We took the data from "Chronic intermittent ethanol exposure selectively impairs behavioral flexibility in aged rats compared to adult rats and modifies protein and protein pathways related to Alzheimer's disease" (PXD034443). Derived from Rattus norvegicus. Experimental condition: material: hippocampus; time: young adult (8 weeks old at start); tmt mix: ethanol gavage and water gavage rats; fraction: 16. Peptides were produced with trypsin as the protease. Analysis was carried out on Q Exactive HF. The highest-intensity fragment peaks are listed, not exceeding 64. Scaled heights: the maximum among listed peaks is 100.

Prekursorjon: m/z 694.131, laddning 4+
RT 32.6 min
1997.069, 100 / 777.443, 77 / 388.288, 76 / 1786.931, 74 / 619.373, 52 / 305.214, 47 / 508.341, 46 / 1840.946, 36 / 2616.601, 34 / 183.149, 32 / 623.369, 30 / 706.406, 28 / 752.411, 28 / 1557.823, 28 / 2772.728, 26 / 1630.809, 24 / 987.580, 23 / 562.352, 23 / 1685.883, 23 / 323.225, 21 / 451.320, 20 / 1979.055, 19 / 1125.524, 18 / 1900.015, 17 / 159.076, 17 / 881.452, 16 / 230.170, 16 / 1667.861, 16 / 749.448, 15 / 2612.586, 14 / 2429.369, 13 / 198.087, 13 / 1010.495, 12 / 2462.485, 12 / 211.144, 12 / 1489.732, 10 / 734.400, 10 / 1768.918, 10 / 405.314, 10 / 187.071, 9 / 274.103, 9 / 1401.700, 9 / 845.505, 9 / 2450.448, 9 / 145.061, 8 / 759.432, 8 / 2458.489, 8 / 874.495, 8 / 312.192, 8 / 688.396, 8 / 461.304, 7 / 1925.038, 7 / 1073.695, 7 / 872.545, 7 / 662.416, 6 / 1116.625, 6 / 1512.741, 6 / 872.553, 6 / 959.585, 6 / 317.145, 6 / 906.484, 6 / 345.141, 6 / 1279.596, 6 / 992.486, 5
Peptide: ASGEK[TMTpro]PITQK[TMTpro]DEEEDGK[TMTpro]
Reliability: 99%
Elemental formula: C100[13C]21H200N24[15N]6O42
Monoisotopic mass: 2772.4963 Da
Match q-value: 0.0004
Explained peaks:
145.061	SG internal
159.076	b2+
183.149	PI-CO internal
187.071	GE internal
198.087	b3-H2O+
211.144	PI internal
274.103	SGE internal
305.214	cleaved tag
312.192	PIT internal
317.145	a4+
345.141	b4+
451.320	y1+
508.341	y2+
562.352	EK[TMTpro] internal
619.373	GEK[TMTpro] internal
623.369	y3+
662.416	TQK[TMTpro] internal
706.406	SGEK[TMTpro] internal
734.400	y4-H2O+
749.448	a5+
752.411	y4+
759.432	b5-H2O+
777.443	b5+
872.553	PITQK[TMTpro] internal
874.495	b6+
881.452	y5+
959.585	a7+
987.580	b7+
992.486	y6-H2O+
1010.495	y6+
1125.524	y7+
1557.823	y8+
1667.861	y9-H2O+
1685.883	y9+
1768.918	y10-H2O+
1786.931	y10+
1900.015	y11+
1979.055	y12-H2O+
1997.069	y12+
2429.369	y13+